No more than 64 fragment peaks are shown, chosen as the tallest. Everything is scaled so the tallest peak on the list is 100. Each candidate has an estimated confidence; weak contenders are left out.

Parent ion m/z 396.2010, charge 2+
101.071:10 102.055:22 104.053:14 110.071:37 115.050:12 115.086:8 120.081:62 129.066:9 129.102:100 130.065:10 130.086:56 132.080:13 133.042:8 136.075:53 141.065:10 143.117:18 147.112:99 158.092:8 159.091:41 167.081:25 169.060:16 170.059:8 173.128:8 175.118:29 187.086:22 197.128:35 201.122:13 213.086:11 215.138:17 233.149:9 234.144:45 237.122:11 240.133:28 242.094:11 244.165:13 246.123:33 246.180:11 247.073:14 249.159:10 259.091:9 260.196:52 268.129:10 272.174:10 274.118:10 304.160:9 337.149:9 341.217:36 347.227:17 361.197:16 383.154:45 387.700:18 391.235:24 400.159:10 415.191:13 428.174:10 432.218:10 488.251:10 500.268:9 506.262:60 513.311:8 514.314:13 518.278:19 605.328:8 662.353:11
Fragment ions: 102.055: a1 | 104.053: imm(M) | 129.102: y1-H2O | 130.086: y1-NH3 | 147.112: y1 | 169.060: b2-H2O | 260.196: y2 | 268.129: b3-H2O | 383.154: b4-H2O | 391.235: y3 | 488.251: y4-H2O | 506.262: y4 | 605.328: y5 | 662.353: y6
Match: EGVDMLK
How sure: near certain
Next best: none found
Molecular formula: C33H58N8O12S | Theoretical neutral mass: 790.3895 Da | Mass error: -2.6 ppm | Explained intensity: 38% | Cleavages seen: 6 of 6 | Protein: Aspartate--tRNA ligase, cytoplasmic (LOC116299569, A0A6P8IAA1) | Precursor neutral mass: 790.387 Da

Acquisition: Derived from Actinia fragacea. Experimental condition: extract: SDT buffer protein extract, trypsin digest. Enzyme used for proteolysis: trypsin. Acquisition: HCD on Q Exactive HF.